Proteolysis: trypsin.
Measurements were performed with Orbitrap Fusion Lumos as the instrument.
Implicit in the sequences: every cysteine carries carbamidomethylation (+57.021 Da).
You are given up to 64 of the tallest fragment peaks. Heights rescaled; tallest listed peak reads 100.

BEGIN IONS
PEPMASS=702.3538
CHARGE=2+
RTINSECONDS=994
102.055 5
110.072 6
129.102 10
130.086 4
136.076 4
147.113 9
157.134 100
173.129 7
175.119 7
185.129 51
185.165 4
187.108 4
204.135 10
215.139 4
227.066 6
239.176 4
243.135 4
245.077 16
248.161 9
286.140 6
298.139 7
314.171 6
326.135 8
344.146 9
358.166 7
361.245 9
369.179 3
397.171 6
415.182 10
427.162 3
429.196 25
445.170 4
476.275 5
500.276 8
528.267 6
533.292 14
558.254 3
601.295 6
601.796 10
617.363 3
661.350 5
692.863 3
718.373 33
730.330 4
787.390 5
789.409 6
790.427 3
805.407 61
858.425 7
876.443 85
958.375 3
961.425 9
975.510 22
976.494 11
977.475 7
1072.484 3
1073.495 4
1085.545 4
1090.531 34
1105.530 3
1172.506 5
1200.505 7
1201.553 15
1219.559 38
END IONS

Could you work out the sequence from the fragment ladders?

Precursor: m/z 702.3538; charge: 2+; neutral mass: 1402.693 Da.

y series (read from the C-terminus; start 19.018, water plus a proton):
y1 147.113: +128.095 = K
y2 248.161: +101.048 = T
y3 361.245: +113.084 = L/I
y4 476.275: +115.030 = D
y5 533.292: +57.017 = G
y6 661.350: +128.058 = Q
y7 718.373: +57.023 = G
y8 805.407: +87.034 = S
y9 876.443: +71.036 = A
y10 975.510: +99.067 = V
y11 1090.531: +115.021 = D
Gap from the last y ion to MH+: 313.17 = a gap that this step does not resolve

Reading from the N-terminal end, the b series starts at a proton (1.007):
b2 185.129: +184.122 = a gap (could be A + L/I, in either order)
b3 314.171: +129.042 = E
b4 429.196: +115.025 = D
b5 528.267: +99.071 = V

These steps get as far as <184.122>EDVASGQGDLTK, leaving the gaps open. Mass does not tell L from I, so L stands for either.

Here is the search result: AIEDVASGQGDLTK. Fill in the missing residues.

The gap of 184.122 is AI, calculated 184.121.
The whole peptide comes to 1402.694 Da, against 1402.693 measured.

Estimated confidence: confident, 99%
Fragment matches: immonium E 102.055, y1-H2O 129.102, y1-NH3 130.086, y1 147.113, a2 157.134, b2 185.129, int. LT 215.139, int. ED-H2O 227.066, int. IE 243.135, int. ED 245.077, y2 248.161, int. DVA 286.140, b3 314.171, int. EDV-H2O 326.135, int. EDV 344.146, y3 361.245, int. EDVA 415.182, b4 429.196, y4 476.275, b5 528.267, y5 533.292, y6 661.350, y7 718.373, y8-H2O 787.390, y8 805.407, y9-H2O 858.425, y9 876.443, y10 975.510, y11 1090.531